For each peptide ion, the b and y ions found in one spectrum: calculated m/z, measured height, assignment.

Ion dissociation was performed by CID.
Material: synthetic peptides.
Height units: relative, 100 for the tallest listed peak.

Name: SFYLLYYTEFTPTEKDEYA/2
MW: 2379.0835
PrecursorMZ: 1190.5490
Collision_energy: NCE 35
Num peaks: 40
382.161 1 y3
398.171 4 b3
497.188 1 y4
511.255 5 b4
527.240 1 y9(2+)
624.339 9 b5
625.283 10 y5
665.296 1 y11(2+)
715.820 1 y12(2+)
754.325 3 y6
787.403 14 b6
855.373 3 y7
878.883 1 y14(2+)
935.425 4 y15(2+)
942.459 3 b15(2+)
950.466 14 b7
952.426 100 y8
991.967 2 y16(2+)
999.972 11 b16(2+)
1051.514 12 b8
1053.474 43 y9
1064.494 69 b17(2+)
1073.499 5 y17(2+)
1146.025 91 b18(2+)
1147.033 8 y18(2+)
1180.556 3 b9
1200.542 7 y10
1327.625 23 b10
1329.584 14 y11
1428.672 49 b11
1430.632 21 y12
1525.725 1 b12
1593.696 17 y13
1626.773 3 b13
1755.815 7 b14
1756.759 16 y14
1869.843 2 y15
1883.910 6 b15
1982.927 1 y16
1998.937 3 b16

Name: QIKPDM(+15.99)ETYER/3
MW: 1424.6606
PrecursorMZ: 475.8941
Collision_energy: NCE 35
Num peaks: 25
175.119 14 y1
234.116 3 y3(2+)
234.152 3 b4(2+)
242.150 6 b2
284.640 9 y4(2+)
291.666 2 b5(2+)
304.162 13 y2
365.184 6 b6(2+)
422.679 23 y6(2+)
429.705 5 b7(2+)
467.225 100 y3
467.298 100 b4
480.192 1 y7(2+)
480.229 1 b8(2+)
528.719 9 y8(2+)
561.760 2 b9(2+)
568.273 38 y4
582.325 2 b5
592.766 42 y9(2+)
649.308 9 y10(2+)
697.315 19 y5
729.360 1 b6
844.351 7 y6
858.403 1 b7
1056.430 1 y8

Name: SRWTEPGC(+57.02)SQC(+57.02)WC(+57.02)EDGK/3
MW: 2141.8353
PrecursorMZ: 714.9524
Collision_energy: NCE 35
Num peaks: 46
204.134 1 y2
244.140 2 b2
266.137 1 b4(2+)
319.161 3 y3
379.185 1 b6(2+)
397.661 3 y6(2+)
407.696 1 b7(2+)
430.220 3 b3
448.204 7 y4
477.676 6 y7(2+)
487.711 12 b8(2+)
531.227 11 b9(2+)
531.267 11 b4
541.705 4 y8(2+)
585.221 9 y9(2+)
595.256 16 b10(2+)
608.234 17 y5
660.310 66 b5
665.236 4 y10(2+)
675.272 23 b11(2+)
693.747 11 y11(2+)
742.274 100 y12(2+)
757.363 1 b6
768.311 17 b12(2+)
794.314 16 y6
806.795 4 y13(2+)
814.384 4 b7
848.327 14 b13(2+)
857.319 2 y14(2+)
912.848 18 b14(2+)
950.358 4 y15(2+)
954.344 18 y7
970.361 16 b15(2+)
974.415 7 b8
998.872 4 b16(2+)
1028.409 1 y16(2+)
1061.447 4 b9
1082.403 4 y8
1169.435 7 y9
1189.505 4 b10
1329.466 1 y10
1349.536 1 b11
1386.487 1 y11
1483.540 1 y12
1535.615 1 b12
1695.646 1 b13

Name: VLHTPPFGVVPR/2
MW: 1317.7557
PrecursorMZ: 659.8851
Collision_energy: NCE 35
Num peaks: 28
213.160 1 b2
272.172 3 y2
323.190 1 b6(2+)
350.219 14 b3
371.240 6 y3
386.229 2 y7(2+)
425.235 1 b8(2+)
434.756 6 y8(2+)
451.266 37 b4
470.309 2 y4
485.279 3 y9(2+)
524.303 1 b10(2+)
527.330 5 y5
548.319 1 b5
553.809 40 y10(2+)
610.351 3 y11(2+)
645.372 2 b6
674.398 1 y6
771.451 4 y7
792.440 1 b7
849.462 2 b8
868.504 100 y8
948.530 5 b9
969.552 26 y9
1047.599 3 b10
1106.611 3 y10
1144.651 1 b11
1219.695 1 y11

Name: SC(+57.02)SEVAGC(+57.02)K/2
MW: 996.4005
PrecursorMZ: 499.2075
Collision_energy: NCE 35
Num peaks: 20
147.113 1 y1
218.105 1 y4(2+)
248.070 31 b2
267.639 1 y5(2+)
307.143 3 y2
332.160 2 y6(2+)
335.102 5 b3
364.165 19 y3
375.676 3 y7(2+)
435.202 30 y4
455.691 19 y8(2+)
464.145 18 b4
534.270 16 y5
563.213 12 b5
634.250 11 b6
663.313 16 y6
691.272 1 b7
750.345 100 y7
851.302 4 b8
910.376 1 y8

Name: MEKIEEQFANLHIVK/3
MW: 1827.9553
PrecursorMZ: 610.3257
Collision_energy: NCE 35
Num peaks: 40
195.096 1 b3(2+)
246.181 9 y2
248.666 1 y4(2+)
261.090 11 b2
305.208 1 y5(2+)
316.160 1 b5(2+)
359.265 12 y3
362.229 4 y6(2+)
380.681 3 b6(2+)
389.185 13 b3
397.748 12 y7(2+)
444.710 8 b7(2+)
471.282 15 y8(2+)
496.324 34 y4
502.269 12 b4
518.244 14 b8(2+)
535.311 7 y9(2+)
553.763 4 b9(2+)
599.833 6 y10(2+)
609.408 1 y5
631.312 9 b5
664.354 9 y11(2+)
667.326 9 b11(2+)
720.896 44 y12(2+)
723.451 59 y6
735.856 30 b12(2+)
760.355 12 b6
784.943 100 y13(2+)
794.488 60 y7
888.413 20 b7
941.557 25 y8
1035.482 5 b8
1069.615 1 y9
1106.519 3 b9
1198.658 1 y10
1220.562 2 b10
1327.700 1 y11
1333.646 2 b11
1440.785 1 y12
1470.705 1 b12

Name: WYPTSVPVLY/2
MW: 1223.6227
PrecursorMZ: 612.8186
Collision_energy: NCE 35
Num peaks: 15
182.081 7 y1
295.165 9 y2
350.150 1 b2
394.234 2 y3
447.203 4 b3
491.286 100 y4
548.250 5 b4
590.355 56 y5
635.282 4 b5
677.387 2 y6
734.351 98 b6
778.435 1 y7
875.487 2 y8
930.472 6 b8
1043.556 9 b9

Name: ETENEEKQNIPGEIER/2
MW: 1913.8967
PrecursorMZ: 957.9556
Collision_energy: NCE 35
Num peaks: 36
304.162 1 y2
360.140 1 b3
417.246 5 y3
464.248 1 y8(2+)
474.183 1 b4
494.715 1 b8(2+)
528.278 1 y9(2+)
546.288 2 y4
551.736 1 b9(2+)
592.325 1 y10(2+)
603.226 4 b5
603.310 4 y5
608.278 1 b10(2+)
685.315 1 b12(2+)
700.362 100 y6
721.368 2 y12(2+)
732.268 5 b6
778.389 9 y13(2+)
806.378 1 b14(2+)
813.446 11 y7
842.910 3 y14(2+)
860.363 3 b7
893.434 13 y15(2+)
927.489 25 y8
988.422 3 b8
1055.548 20 y9
1102.465 4 b9
1183.643 10 y10
1215.549 20 b10
1312.602 7 b11
1312.686 7 y11
1441.728 1 y12
1498.666 2 b13
1555.771 1 y13
1611.750 1 b14
1740.792 3 b15

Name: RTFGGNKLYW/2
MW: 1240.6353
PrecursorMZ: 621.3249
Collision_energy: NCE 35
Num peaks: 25
205.097 9 y1
258.156 2 b2
260.137 2 b5(2+)
317.159 1 b6(2+)
362.195 1 y5(2+)
368.160 25 y2
381.206 3 b7(2+)
405.224 4 b3
419.216 2 y7(2+)
437.748 9 b8(2+)
481.245 3 y3
492.751 3 y8(2+)
519.267 100 b5
519.280 100 b9(2+)
543.274 1 y9(2+)
609.340 5 y4
633.310 8 b6
723.382 1 y5
761.405 21 b7
780.404 2 y6
837.425 1 y7
874.489 41 b8
984.494 1 y8
1037.553 5 b9
1085.542 2 y9